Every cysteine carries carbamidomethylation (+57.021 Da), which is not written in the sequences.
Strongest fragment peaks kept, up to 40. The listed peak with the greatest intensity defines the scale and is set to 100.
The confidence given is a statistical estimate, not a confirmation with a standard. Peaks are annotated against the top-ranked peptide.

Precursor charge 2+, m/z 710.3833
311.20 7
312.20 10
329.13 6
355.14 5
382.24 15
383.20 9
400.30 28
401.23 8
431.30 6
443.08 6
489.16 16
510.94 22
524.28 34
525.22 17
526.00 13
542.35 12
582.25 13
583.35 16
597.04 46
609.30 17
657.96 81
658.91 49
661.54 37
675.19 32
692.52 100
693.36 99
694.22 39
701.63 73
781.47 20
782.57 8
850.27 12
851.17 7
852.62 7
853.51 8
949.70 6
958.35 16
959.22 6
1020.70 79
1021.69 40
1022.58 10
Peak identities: none
Sequence: unidentified

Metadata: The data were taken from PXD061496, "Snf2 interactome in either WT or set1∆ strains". Sample from Saccharomyces cerevisiae. Sample conditions: material: Snf2-GFP affinity purification; extract: GFP nanobody pull-down, in-gel trypsin digest. Enzymatic digestion was performed using trypsin. MS instrument: Orbitrap Fusion. Low-resolution MS/MS; allow 0.5 m/z on fragment masses.